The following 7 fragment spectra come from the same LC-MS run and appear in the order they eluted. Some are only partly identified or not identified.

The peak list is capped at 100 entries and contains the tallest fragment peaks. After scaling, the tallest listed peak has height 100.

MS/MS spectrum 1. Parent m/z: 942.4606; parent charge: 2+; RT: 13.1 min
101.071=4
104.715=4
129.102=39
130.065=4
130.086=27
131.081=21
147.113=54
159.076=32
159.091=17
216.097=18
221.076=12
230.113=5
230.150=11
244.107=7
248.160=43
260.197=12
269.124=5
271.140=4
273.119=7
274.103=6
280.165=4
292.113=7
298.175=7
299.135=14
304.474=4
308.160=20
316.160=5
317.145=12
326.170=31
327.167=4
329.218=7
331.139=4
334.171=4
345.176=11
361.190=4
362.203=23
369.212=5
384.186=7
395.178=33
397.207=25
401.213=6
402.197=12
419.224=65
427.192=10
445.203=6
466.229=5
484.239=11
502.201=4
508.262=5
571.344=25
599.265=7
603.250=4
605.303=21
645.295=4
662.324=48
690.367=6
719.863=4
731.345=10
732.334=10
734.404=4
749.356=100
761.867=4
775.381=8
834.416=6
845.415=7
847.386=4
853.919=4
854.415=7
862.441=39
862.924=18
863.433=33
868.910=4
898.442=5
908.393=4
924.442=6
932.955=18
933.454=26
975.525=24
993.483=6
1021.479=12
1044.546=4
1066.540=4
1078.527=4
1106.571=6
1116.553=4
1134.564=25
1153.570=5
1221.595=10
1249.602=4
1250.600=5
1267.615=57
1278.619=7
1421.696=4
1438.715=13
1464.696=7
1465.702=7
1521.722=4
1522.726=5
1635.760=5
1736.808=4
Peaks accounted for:
y1 147.113
y2 260.197
y5 571.344
y6 734.404
y10 1066.540
y11 1153.570
b3 331.139
b5 502.201
b6 603.250
b7 731.345
y1-H2O 129.102
y1-NH3 130.086
precursor-H2O 2+ 933.454
imm W 159.091
Ranking: {"SGWGNTKSSGTSYPDVLK": "likely, 80%"}

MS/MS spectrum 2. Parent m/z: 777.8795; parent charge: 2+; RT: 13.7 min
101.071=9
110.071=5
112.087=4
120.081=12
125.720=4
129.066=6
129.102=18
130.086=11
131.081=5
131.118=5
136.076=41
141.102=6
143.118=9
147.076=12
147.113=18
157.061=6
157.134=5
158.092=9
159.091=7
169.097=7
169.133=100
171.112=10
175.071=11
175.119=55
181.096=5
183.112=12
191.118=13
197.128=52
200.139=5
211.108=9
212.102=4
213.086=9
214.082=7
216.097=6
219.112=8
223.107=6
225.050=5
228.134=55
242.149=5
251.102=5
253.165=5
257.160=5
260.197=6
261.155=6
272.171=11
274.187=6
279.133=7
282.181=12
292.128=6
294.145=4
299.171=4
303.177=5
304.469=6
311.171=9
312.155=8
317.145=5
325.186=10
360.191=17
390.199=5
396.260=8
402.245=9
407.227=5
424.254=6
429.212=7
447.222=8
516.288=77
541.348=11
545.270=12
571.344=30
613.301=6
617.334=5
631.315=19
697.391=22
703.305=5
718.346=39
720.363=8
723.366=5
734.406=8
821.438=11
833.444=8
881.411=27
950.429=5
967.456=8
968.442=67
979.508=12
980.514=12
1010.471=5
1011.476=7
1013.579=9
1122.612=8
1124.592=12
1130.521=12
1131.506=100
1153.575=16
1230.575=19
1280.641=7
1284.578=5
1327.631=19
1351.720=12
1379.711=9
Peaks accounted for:
y1 175.119
y2 303.177
y3 402.245
y4 516.288
y5 631.315
y6 718.346
y7 881.411
y8 968.442
y9 1131.506
y10 1230.575
y11 1327.631
b2 228.134
b3 325.186
b4 424.254
y1-NH3 158.092
y8-H2O 950.429
b2-NH3 211.108
b4-NH3 407.227
a2 200.139
a4 396.260
internal PV-CO 169.133
internal PV 197.128
internal NP 212.102
internal YS-CO 223.107
internal YS 251.102
internal NPV 311.171
internal PVY 360.191
internal PVYS 447.222
imm Q 101.071
imm R-NH3 112.087
imm Y 136.076
Ranking: {"LNPVYSYSN[+0.9840]NVQR": "very likely, 95%"}
Modifications: deamidation on N9 | Taxon: Dolichospermum flos-aquae | Order taken from the database: L1-N2

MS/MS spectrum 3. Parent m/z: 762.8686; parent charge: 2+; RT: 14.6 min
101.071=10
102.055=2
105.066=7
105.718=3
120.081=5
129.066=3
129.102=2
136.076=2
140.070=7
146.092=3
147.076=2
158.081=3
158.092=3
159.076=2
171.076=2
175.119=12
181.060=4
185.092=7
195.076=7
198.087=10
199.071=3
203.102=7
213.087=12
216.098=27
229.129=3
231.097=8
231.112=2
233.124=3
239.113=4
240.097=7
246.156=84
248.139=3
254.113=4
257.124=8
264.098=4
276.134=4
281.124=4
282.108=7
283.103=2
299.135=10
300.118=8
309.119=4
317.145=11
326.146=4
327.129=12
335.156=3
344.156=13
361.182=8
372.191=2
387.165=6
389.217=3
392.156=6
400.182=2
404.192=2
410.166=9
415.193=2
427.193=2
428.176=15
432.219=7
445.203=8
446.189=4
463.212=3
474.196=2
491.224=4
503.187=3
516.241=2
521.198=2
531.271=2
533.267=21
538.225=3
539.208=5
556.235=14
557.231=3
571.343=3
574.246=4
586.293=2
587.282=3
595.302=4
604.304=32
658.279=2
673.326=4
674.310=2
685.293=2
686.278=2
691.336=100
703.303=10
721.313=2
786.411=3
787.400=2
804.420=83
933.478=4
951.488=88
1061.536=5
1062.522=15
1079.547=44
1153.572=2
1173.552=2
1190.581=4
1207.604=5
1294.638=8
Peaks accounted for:
y1 175.119
y2 246.156
y3 361.182
y4 432.219
y5 533.267
y6 604.304
y7 691.336
y8 804.420
y9 951.488
y10 1079.547
y11 1207.604
y12 1294.638
b2 231.097
b4 446.189
b5 574.246
b6 721.313
y1-NH3 158.092
y2-NH3 229.129
y3-NH3 344.156
y4-NH3 415.193
y5-NH3 516.241
y6-H2O 586.293
y6-NH3 587.282
y7-H2O 673.326
y7-NH3 674.310
y8-H2O 786.411
y8-NH3 787.400
y9-H2O 933.478
y10-H2O 1061.536
y10-NH3 1062.522
y10-H2O 2+ 531.271
y11-NH3 1190.581
y11-H2O 2+ 595.302
b2-H2O 213.087
b3-H2O 300.118
b4-H2O 428.176
b5-H2O 556.235
b6-H2O 703.303
a1 102.055
a2 203.102
internal SA 159.076
internal SQ-H2O 198.087
internal SQ 216.098
internal QF-CO 248.139
internal QQ 257.124
internal QF 276.134
internal TSQ-H2O 299.135
internal TSQ 317.145
internal QFL 389.217
internal QQF 404.192
internal TSQQ 445.203
internal SQQF 491.224
imm Q 101.071
imm F 120.081
Ranking: {"ETSQQFLSATADAR": "near certain, 99%"}
Modifications: none | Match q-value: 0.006 | Taxon: Dolichospermum flos-aquae | Peptide ends: one end was not made by the enzyme | Order taken from the database: E1-T2

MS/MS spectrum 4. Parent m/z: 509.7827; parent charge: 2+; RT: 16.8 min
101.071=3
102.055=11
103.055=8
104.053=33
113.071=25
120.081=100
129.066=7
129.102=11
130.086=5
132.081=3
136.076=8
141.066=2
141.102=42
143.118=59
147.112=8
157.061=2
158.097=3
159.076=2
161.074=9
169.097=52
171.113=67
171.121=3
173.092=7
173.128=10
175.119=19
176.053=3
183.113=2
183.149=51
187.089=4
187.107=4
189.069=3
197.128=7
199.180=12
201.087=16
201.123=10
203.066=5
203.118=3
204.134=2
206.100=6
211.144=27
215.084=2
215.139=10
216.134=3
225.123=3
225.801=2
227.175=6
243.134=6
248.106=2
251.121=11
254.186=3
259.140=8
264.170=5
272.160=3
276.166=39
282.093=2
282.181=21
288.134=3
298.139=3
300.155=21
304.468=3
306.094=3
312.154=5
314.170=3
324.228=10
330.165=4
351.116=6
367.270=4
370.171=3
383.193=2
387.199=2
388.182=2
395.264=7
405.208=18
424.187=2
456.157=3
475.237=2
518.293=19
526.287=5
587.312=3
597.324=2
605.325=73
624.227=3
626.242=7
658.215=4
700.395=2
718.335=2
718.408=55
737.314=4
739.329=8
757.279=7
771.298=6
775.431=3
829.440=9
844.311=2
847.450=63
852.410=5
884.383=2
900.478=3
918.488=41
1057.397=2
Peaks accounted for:
y1 175.119
y2 276.166
y3 405.208
y4 518.293
y5 605.325
y6 718.408
y7 847.450
y8 918.488
b2 171.113
b3 300.155
y2-NH3 259.140
y3-H2O 387.199
y3-NH3 388.182
y5-H2O 587.312
y6-H2O 700.395
y7-H2O 829.440
y8-H2O 900.478
a2 143.118
a3 272.160
internal AE-CO 173.092
internal LS-CO 173.128
internal LS-H2O 183.113
internal AE 201.087
internal LS 201.123
internal EL-CO 215.139
internal EL-H2O 225.123
internal EL 243.134
internal ELS-H2O 312.154
internal AEL 314.170
internal ELS 330.165
imm E 102.055
Ranking: {"VAELSLETR with an M+1 precursor": "near certain, 99%"}
Modifications: none | Taxon: Dolichospermum flos-aquae | Order taken from the database: none

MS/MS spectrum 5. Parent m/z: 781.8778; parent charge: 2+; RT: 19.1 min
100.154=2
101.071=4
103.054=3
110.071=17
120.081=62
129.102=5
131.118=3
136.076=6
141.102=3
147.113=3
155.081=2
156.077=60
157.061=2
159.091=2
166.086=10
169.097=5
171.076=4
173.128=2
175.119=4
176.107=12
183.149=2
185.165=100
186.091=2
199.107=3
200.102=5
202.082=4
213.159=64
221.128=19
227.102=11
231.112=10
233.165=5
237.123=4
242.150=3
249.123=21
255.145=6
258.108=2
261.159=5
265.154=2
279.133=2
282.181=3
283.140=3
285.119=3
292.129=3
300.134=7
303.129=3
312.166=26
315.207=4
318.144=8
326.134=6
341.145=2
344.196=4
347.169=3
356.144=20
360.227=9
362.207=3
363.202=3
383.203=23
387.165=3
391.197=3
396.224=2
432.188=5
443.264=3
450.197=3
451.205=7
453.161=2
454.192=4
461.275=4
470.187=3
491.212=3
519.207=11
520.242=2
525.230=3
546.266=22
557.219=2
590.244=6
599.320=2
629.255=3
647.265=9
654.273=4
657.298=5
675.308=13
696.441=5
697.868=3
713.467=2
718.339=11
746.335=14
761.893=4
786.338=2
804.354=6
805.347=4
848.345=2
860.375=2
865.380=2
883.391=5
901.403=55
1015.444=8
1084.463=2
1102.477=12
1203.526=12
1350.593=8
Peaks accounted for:
y1 156.077
y2 255.145
y3 312.166
y4 383.203
y5 546.266
y6 675.308
y7 804.354
y8 901.403
y8 2+ 451.205
y9 1015.444
y10 1102.477
y11 1203.526
y12 1350.593
b2 213.159
b3 360.227
b4 461.275
y6-H2O 657.298
y7-H2O 786.338
y8-H2O 883.391
y10-H2O 1084.463
b4-H2O 443.264
a2 185.165
internal PE-CO 199.107
internal SN 202.082
internal FT-CO 221.128
internal PE 227.102
internal FT-H2O 231.112
internal IF-CO 233.165
internal FT 249.123
internal IF 261.159
internal TSN-H2O 285.119
internal YAG 292.129
internal TSN 303.129
internal NPE 341.145
internal IFT-H2O 344.196
internal PEE 356.144
internal IFT 362.207
internal YAGV 391.197
internal FTSN 450.197
internal NPEE 470.187
internal PEEY 519.207
internal PEEYA 590.244
internal PEEYAG 647.265
imm H 110.071
imm F 120.081
imm Y 136.076
Ranking: {"VIFTSNPEEYAGVH": "near certain, 99%"}
Modifications: none | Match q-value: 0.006 | Taxon: Dolichospermum flos-aquae | Peptide ends: one end was not made by the enzyme | Order taken from the database: V1-I2

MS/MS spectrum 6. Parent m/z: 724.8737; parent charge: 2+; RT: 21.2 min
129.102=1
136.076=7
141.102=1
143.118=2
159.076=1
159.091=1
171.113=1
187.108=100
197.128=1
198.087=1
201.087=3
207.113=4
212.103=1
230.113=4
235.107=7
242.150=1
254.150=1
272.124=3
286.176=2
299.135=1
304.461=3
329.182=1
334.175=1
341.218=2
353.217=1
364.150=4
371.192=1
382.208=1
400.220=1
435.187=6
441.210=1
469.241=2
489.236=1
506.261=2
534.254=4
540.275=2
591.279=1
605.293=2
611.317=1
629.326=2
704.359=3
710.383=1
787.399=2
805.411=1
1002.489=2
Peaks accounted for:
y2 187.108
y3 286.176
b2 235.107
b3 364.150
b4 435.187
b5 534.254
b6 591.279
b7 704.359
b8 805.411
b8-H2O 787.399
b10-H2O 1002.489
a2 207.113
a5 506.261
internal AV-CO 143.118
internal SA 159.076
internal AV 171.113
internal VP 197.128
internal AE 201.087
internal TQ-H2O 212.103
internal TQ 230.113
internal AAV 242.150
internal AEA 272.124
internal SAAV 329.182
internal AVGL 341.218
internal AEAV 371.192
internal GLTQ 400.220
imm Y 136.076
Ranking: {"YAEAVGLTQSAAVPA with an M+1 precursor": "near certain, 99%"}
Modifications: none | Taxon: Dolichospermum flos-aquae | Order taken from the database: Y1-A2, Q9-A12, P14-A15

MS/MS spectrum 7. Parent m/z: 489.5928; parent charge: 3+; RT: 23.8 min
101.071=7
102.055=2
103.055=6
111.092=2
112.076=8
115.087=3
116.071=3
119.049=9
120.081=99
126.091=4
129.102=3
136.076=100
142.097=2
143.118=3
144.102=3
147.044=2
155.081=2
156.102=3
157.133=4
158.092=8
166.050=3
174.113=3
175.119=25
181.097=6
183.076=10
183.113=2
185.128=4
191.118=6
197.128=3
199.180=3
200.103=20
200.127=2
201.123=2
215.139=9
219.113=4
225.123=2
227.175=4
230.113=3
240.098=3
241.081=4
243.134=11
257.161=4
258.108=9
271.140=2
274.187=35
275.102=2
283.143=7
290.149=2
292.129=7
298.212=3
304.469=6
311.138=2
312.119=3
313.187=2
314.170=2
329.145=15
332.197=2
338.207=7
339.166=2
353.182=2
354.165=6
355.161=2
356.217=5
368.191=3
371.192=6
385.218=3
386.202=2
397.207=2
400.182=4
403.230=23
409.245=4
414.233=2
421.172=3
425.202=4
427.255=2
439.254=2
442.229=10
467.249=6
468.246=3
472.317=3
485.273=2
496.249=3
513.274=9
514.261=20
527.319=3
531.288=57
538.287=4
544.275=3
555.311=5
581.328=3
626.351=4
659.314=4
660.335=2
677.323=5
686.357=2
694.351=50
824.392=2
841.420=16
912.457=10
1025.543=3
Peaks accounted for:
y1 175.119
y2 274.187
y3 403.230
y4 531.288
y5 694.351
y6 841.420
y7 912.457
y8 1025.543
y8 2+ 513.274
b2 200.103
b3 329.145
b4 442.229
b5 555.311
b6 626.351
y1-NH3 158.092
y2-NH3 257.161
y3-H2O 385.218
y3-NH3 386.202
y4-NH3 514.261
y5-NH3 677.323
y5-NH3 2+ 339.166
y6-NH3 824.392
b2-NH3 183.076
b3-H2O 311.138
b3-NH3 312.119
b4-NH3 425.202
b5-NH3 538.287
a4 414.233
a5 527.319
internal LA-CO 157.133
internal LA 185.128
internal AF-CO 191.118
internal LL-CO 199.180
internal EL-CO 215.139
internal AF 219.113
internal EL-H2O 225.123
internal LL 227.175
internal QE-CO 230.113
internal QE-H2O 240.098
internal EL 243.134
internal QE 258.108
internal YQ 292.129
internal LLA 298.212
internal LAF 332.197
internal ELL-H2O 338.207
internal QEL-H2O 353.182
internal ELL 356.217
internal QEL 371.192
internal YQE 421.172
internal ELLA 427.255
imm Q 101.071
imm E 102.055
imm F 120.081
imm Y 136.076
Ranking: {"AQELLAFYQEVR": "near certain, 99%"}
Modifications: none | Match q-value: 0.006 | Taxon: Dolichospermum flos-aquae | Peptide ends: one end was not made by the enzyme | Order taken from the database: A1-Q2

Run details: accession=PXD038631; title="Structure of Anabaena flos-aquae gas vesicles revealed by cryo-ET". Sample organism: Dolichospermum flos-aquae 04-10. Cross-linking mass spectrometry of purified native gas vesicles from Anabaena flos-aquae, used to support a cryo-electron tomography structure of the gas vesicle shell. Two runs, one per cross-linker (BS3 or DSSO). Conditions of this sample: material: purified gas vesicles; treatment: cross-linker BS3. The protein sample was treated with trypsin for digestion. For these measurements the instrument was Q Exactive HF and fragmentation was done by HCD.